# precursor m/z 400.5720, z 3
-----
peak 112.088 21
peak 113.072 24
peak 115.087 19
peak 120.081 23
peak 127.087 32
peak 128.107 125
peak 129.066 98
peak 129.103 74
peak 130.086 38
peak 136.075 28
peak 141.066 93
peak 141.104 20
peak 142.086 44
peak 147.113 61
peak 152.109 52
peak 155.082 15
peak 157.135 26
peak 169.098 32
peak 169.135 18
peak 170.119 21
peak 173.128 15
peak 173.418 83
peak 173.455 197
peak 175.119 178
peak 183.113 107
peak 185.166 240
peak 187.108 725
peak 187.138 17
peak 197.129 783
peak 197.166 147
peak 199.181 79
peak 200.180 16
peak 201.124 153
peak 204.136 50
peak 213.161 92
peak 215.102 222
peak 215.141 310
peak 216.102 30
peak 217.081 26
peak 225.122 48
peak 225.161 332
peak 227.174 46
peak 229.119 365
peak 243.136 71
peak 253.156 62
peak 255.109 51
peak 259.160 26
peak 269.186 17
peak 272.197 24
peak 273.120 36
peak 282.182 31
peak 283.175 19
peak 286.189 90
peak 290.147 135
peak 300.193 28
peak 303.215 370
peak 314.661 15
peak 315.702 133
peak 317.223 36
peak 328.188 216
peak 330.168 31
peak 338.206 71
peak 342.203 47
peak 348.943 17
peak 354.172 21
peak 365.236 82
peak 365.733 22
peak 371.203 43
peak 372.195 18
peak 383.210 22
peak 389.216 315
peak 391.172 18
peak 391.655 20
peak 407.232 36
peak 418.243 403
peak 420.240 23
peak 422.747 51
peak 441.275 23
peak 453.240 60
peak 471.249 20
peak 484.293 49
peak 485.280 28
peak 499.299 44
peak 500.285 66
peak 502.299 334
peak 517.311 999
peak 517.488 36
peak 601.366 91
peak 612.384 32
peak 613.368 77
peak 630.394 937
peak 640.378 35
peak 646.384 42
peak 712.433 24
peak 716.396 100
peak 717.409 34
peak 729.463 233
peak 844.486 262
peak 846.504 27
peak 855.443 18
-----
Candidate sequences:
1. ELLDVLVDRK - 99%
Modifications: none
Chemical formula: C53H94N14O17
Calculated monoisotopic mass: 1198.6921 Da
Mass error: +1.7 ppm
Intensity explained: 62%
Bond coverage: 8 of 9
Protein match: Tyrosine--tRNA ligase (tyrS, Q8RH57)
Protein positions: 345-354
Neutral mass: 1198.694 Da
Stretches of unproven order: E1-L2
What each peak is: imm(R-NH3) (112.088); y1-H2O (129.103); y1-NH3 (130.086); y1 (147.113); y2(2+) (152.109); int. VL-CO (185.166); int. DV-CO (187.108); int. LL-CO (199.181); int. LD-CO (201.124); int. VL (213.161); int. DV (215.102); a2 (215.141); b2-H2O (225.122); int. LL (227.174); int. LD (229.119); b2 (243.136); y4(2+) (259.160); y2-NH3 (286.189); y2 (303.215); y5(2+) (315.702); int. LDV (328.188); b3-H2O (338.206); int. LLD (342.203); y6(2+) (365.236); int. VDR (371.203); y3 (418.243); y7(2+) (422.747); int. LLDV (441.275); b4-H2O (453.240); b4 (471.249); int. LVDR (484.293); y4-H2O (499.299); y4-NH3 (500.285); y4 (517.311); y5-H2O (612.384); y5-NH3 (613.368); y5 (630.394); y6-NH3 (712.433); y6 (729.463); y7 (844.486)

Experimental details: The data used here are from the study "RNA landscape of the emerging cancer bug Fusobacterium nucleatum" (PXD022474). Species: Fusobacterium nucleatum subsp. nucleatum ATCC 23726. Protein digestion was performed with trypsin. Instrument: Orbitrap Fusion, HCD.